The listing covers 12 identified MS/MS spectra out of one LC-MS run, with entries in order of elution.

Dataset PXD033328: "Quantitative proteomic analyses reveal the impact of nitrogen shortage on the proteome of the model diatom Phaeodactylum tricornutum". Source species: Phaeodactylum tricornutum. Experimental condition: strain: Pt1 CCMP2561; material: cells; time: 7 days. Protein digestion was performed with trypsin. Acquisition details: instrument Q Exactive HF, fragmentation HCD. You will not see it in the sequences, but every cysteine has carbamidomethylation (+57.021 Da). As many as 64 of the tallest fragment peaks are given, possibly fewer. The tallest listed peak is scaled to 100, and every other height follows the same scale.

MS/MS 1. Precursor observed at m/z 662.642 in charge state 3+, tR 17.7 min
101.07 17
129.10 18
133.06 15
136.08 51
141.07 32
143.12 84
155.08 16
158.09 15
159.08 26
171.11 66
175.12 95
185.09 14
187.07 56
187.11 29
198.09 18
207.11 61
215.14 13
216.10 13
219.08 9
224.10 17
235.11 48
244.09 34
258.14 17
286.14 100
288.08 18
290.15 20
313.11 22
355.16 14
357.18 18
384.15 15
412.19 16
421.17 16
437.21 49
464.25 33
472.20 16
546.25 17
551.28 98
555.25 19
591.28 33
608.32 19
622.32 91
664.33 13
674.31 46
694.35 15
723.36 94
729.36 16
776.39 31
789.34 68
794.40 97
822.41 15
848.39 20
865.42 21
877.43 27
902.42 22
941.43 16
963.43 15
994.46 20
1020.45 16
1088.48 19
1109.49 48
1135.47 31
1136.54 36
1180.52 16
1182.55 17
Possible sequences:
#1 ADVADQSVGTTM[Oxidation]ATASSTTR 0.99
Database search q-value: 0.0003
Fragment annotation: 101.07 -> imm. Q, 158.09 -> y(1)-17, 159.08 -> a(2), 175.12 -> y(1), 187.07 -> b(2), 258.14 -> a(3), 286.14 -> b(3), 357.18 -> b(4), 421.17 -> int TTM[Oxidation]A, 464.25 -> y(4), 472.20 -> b(5), 551.28 -> y(5), 622.32 -> y(6), 723.36 -> y(7), 776.39 -> y(8)-18, 794.40 -> y(8), 877.43 -> y(9)-64, 1182.55 -> y(12)-18

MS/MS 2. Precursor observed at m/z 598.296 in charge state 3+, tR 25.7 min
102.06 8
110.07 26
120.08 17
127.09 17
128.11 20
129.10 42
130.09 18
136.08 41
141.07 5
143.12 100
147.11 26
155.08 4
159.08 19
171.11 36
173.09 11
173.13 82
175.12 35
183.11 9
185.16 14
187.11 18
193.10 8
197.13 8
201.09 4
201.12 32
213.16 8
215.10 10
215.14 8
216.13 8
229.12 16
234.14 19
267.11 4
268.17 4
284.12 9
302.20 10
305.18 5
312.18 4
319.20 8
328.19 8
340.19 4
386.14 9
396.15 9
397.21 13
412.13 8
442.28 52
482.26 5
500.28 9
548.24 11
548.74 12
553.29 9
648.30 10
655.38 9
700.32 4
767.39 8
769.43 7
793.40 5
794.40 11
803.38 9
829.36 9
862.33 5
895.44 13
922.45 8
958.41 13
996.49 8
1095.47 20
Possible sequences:
#1 AVLDVSIHEEHEEASK 0.99
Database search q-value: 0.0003
Fragment annotation: 102.06 -> imm. E, 110.07 -> imm. H, 129.10 -> y(1)-18, 130.09 -> y(1)-17, 143.12 -> a(2), 147.11 -> y(1), 171.11 -> b(2), 216.13 -> y(2)-18, 234.14 -> y(2), 305.18 -> y(3), 328.19 -> int VLD, 396.15 -> int HEE, 548.24 -> y(9)^2, 548.74 -> y(9)^2 iso1, 648.30 -> y(11)^2, 700.32 -> y(6), 958.41 -> y(8), 1095.47 -> y(9)
Likely also present: SITGADVAYTAK, charge 2, m/z 598.81; its peaks: 201.12 -> b(2), 319.20 -> y(3), 482.26 -> y(4), 553.29 -> y(5), 767.39 -> y(7), 996.49 -> y(10)

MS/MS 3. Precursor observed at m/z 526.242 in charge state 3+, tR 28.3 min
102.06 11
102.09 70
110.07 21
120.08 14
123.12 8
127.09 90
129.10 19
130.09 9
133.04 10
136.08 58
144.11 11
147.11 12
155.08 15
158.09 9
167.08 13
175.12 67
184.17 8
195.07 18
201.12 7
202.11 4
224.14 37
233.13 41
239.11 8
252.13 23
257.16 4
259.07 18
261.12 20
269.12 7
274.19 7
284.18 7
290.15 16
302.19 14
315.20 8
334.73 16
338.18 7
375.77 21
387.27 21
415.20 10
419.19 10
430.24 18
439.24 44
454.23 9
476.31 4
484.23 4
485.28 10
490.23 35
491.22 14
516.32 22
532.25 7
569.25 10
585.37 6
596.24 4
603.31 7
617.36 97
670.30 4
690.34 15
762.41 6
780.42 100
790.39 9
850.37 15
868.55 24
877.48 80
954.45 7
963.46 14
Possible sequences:
#1 EM[Oxidation]VTHLCSLAEDR 0.99
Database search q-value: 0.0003
Fragment annotation: 102.06 -> a(1), 110.07 -> imm. H, 133.04 -> imm. C(cam), 158.09 -> y(1)-17, 175.12 -> y(1), 259.07 -> b(2)-18, 290.15 -> y(2), 419.19 -> y(3), 490.23 -> y(4), 596.24 -> b(5)-18, 603.31 -> y(5), 690.34 -> y(6), 850.37 -> y(7), 963.46 -> y(8)

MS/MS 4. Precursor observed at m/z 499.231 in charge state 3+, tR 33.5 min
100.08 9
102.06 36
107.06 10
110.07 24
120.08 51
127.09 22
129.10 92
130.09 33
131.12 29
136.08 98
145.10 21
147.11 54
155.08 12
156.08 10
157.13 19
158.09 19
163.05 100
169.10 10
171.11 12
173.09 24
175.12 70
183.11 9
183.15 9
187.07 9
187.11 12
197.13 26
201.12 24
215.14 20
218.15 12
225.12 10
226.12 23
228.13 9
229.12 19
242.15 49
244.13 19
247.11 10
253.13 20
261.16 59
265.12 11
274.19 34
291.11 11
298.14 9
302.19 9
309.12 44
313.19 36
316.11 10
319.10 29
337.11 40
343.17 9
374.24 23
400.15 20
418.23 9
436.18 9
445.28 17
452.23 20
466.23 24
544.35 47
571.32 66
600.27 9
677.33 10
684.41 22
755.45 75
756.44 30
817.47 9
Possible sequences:
#1 ATDAELM[Oxidation]ACVEAAK 0.90
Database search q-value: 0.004
Fragment annotation: 102.06 -> imm. E, 129.10 -> y(1)-18, 130.09 -> y(1)-17, 145.10 -> y(3)^2, 147.11 -> y(1), 155.08 -> b(2)-18, 173.09 -> b(2), 201.12 -> y(2)-17, 218.15 -> y(2), 418.23 -> y(4), 677.33 -> y(6)

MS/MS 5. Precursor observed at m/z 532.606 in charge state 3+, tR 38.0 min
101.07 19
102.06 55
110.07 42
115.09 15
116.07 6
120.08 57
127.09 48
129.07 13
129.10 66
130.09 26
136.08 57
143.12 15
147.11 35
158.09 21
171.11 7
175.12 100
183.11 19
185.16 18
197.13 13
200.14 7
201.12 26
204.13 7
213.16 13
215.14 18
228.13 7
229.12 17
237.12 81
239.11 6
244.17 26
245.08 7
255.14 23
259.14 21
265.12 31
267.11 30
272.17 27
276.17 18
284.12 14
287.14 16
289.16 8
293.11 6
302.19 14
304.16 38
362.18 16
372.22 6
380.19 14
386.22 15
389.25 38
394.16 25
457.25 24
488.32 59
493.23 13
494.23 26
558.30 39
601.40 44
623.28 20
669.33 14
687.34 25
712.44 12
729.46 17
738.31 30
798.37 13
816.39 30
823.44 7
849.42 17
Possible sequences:
#1 HELNEDEQLVLTR 0.99
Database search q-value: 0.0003
Fragment annotation: 101.07 -> imm. Q, 102.06 -> imm. E, 110.07 -> imm. H, 158.09 -> y(1)-17, 175.12 -> y(1), 239.11 -> a(2), 259.14 -> y(2)-17, 267.11 -> b(2), 276.17 -> y(2), 362.18 -> b(3)-18, 372.22 -> y(3)-17, 380.19 -> b(3), 389.25 -> y(3), 488.32 -> y(4), 494.23 -> b(4), 601.40 -> y(5), 623.28 -> b(5), 712.44 -> y(6)-17, 729.46 -> y(6), 738.31 -> b(6)

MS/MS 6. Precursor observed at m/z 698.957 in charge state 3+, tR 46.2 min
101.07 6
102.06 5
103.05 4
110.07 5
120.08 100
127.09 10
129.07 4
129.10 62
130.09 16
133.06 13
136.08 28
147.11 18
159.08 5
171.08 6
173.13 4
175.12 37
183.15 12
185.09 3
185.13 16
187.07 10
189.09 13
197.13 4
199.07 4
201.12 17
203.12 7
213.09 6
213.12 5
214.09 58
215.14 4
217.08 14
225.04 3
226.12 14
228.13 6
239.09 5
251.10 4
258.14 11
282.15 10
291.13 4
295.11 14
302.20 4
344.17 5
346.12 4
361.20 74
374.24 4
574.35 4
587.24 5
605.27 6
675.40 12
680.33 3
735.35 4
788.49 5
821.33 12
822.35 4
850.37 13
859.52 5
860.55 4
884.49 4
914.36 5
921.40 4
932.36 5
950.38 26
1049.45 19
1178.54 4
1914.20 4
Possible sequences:
#1 FM[Oxidation]TEDYDKVETDEDWR 0.99
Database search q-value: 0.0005
Fragment annotation: 102.06 -> imm. E, 120.08 -> imm. F, 136.08 -> imm. Y, 175.12 -> y(1), 189.09 -> int TD-28, 199.07 -> int TD-18, 217.08 -> int TD, 295.11 -> b(2), 344.17 -> y(2)-17, 346.12 -> int TED, 361.20 -> y(2), 605.27 -> y(4), 821.33 -> y(6), 850.37 -> y(13)^2, 932.36 -> y(7)-18, 950.38 -> y(7), 1049.45 -> y(8)

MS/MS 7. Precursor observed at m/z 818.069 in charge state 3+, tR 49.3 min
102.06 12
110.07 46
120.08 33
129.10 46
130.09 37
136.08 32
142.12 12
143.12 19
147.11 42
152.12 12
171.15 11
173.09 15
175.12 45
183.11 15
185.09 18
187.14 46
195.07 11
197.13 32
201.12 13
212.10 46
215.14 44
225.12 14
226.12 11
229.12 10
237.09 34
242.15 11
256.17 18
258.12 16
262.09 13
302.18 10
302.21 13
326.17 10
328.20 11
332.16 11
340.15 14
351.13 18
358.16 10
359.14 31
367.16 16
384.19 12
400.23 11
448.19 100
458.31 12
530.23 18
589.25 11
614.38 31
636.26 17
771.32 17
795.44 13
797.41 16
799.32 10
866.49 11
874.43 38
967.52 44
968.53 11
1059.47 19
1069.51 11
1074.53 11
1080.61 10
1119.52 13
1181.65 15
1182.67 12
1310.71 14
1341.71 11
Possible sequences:
#1 ITTADTSDAEHETLTAHAEAVLR 0.90
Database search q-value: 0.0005
Fragment annotation: 102.06 -> imm. E, 110.07 -> imm. H, 175.12 -> y(1), 187.14 -> a(2), 197.13 -> b(2)-18, 215.14 -> b(2), 458.31 -> y(4), 636.26 -> b(12)^2, 795.44 -> y(7), 866.49 -> y(8), 967.52 -> y(9), 1080.61 -> y(10), 1119.52 -> y(21)^2, 1181.65 -> y(11), 1310.71 -> y(12)

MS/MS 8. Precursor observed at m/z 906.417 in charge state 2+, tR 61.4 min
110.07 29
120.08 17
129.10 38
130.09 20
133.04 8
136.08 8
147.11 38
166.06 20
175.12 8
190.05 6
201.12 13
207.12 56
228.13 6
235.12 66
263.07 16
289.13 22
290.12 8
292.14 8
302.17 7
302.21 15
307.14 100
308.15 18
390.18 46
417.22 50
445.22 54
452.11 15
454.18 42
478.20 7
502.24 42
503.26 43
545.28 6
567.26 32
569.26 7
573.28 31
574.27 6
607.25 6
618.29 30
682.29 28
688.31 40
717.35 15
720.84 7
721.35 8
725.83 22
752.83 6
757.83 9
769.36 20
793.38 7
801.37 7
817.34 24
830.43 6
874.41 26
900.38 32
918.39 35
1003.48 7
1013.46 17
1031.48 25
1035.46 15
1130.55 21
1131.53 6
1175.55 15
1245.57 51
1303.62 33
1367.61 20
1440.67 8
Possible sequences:
#1 [Gln->pyro-Glu]-QVPHGADETLVDLM[Oxidation]CK 0.99
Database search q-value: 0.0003
Fragment annotation: 110.07 -> imm. H, 129.10 -> y(1)-18, 130.09 -> y(1)-17, 133.04 -> imm. C(cam), 147.11 -> y(1), 207.12 -> int PH-28, 235.12 -> int PH, 289.13 -> y(2)-18, 290.12 -> y(2)-17, 292.14 -> int PHG, 307.14 -> y(2), 390.18 -> y(3)-64, 417.22 -> a(4), 445.22 -> b(4), 454.18 -> y(3), 478.20 -> int PHGAD, 502.24 -> b(5), 503.26 -> y(4)-64, 545.28 -> a(6), 567.26 -> y(4), 573.28 -> b(6), 607.25 -> int PHGADE, 618.29 -> y(5)-64, 682.29 -> y(5), 688.31 -> b(7), 752.83 -> y(13)^2, 769.36 -> y(14)-64^2, 801.37 -> y(14)^2, 817.34 -> b(8), 900.38 -> b(9)-18, 918.39 -> b(9), 1003.48 -> a(10), 1013.46 -> b(10)-18, 1031.48 -> b(10), 1130.55 -> b(11), 1245.57 -> b(12), 1303.62 -> y(12)-64, 1367.61 -> y(12), 1440.67 -> y(13)-64

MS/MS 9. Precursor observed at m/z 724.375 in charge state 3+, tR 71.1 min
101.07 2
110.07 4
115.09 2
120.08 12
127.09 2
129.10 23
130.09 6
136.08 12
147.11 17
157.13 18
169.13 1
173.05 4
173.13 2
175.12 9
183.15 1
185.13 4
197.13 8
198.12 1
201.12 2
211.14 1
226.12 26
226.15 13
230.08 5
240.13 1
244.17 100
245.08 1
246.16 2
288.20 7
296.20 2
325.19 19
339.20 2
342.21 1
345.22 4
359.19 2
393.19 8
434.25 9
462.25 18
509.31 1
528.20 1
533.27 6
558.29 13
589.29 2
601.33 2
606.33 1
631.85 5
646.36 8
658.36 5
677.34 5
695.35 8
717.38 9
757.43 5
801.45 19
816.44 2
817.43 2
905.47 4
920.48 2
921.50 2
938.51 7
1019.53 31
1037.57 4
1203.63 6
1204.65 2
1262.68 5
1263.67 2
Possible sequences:
#1 GGIPIQYVPDGSGNVAIASEAR 0.90
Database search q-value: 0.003
Fragment annotation: 101.07 -> imm. Q, 136.08 -> imm. Y, 175.12 -> y(1), 246.16 -> y(2), 325.19 -> b(4), 359.19 -> y(7)^2, 533.27 -> y(5), 646.36 -> y(6), 717.38 -> y(7)

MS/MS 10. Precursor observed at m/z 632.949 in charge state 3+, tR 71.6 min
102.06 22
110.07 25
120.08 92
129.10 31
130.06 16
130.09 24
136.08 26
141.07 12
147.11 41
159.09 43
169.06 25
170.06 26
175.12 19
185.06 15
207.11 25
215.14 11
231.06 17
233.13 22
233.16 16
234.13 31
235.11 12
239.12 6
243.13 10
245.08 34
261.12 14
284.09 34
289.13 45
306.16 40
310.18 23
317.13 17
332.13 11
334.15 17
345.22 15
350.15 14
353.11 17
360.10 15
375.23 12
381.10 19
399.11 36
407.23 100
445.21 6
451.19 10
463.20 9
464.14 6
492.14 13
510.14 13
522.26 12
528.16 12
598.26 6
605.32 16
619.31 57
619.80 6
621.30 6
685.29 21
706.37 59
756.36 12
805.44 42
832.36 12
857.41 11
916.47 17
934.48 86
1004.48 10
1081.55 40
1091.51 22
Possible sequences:
#1 EGDDELFSFTHPDPYK 0.99
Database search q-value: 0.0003
Fragment annotation: 102.06 -> a(1), 110.07 -> imm. H, 120.08 -> imm. F, 129.10 -> y(1)-18, 130.09 -> y(1)-17, 136.08 -> imm. Y, 147.11 -> y(1), 169.06 -> b(2)-18, 284.09 -> b(3)-18, 310.18 -> y(2), 350.15 -> int HPD, 360.10 -> int DDE, 399.11 -> b(4)-18, 407.23 -> y(3), 451.19 -> int THPD, 522.26 -> y(4), 528.16 -> b(5)-18, 619.31 -> y(5), 619.80 -> y(10)^2, 756.36 -> y(6), 1004.48 -> y(8), 1091.51 -> y(9)

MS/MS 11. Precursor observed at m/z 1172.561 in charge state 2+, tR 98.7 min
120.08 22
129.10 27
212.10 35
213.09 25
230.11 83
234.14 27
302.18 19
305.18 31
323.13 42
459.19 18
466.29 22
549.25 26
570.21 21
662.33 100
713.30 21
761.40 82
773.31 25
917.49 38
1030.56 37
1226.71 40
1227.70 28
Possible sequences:
#1 [Acetyl]-STQNDQGEESPVLGVVLDEASK 0.90
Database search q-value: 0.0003
Fragment annotation: 129.10 -> y(1)-18, 212.10 -> int TQ-18, 213.09 -> b(2)-18, 230.11 -> int TQ, 234.14 -> y(2), 305.18 -> y(3), 549.25 -> y(5), 570.21 -> b(5)-18, 662.33 -> y(6), 761.40 -> y(7), 773.31 -> b(7), 917.49 -> y(9), 1030.56 -> y(10), 1226.71 -> y(12)

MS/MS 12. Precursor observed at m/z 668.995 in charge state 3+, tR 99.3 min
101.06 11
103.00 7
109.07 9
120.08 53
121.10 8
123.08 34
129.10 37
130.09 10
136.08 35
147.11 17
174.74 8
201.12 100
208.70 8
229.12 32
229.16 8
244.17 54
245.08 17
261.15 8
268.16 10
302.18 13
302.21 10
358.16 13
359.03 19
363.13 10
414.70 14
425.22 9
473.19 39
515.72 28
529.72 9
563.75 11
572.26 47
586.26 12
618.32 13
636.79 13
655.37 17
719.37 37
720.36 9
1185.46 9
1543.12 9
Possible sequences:
#1 DIEDLIEDETITGGM[Oxidation]IPK 0.90
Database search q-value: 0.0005
Fragment annotation: 129.10 -> y(1)-18, 130.09 -> y(1)-17, 147.11 -> y(1), 201.12 -> a(2), 229.12 -> b(2), 244.17 -> y(2), 358.16 -> b(3), 363.13 -> int TGGM[Oxidation], 473.19 -> b(4), 618.32 -> y(6), 655.37 -> y(7)-64, 719.37 -> y(7)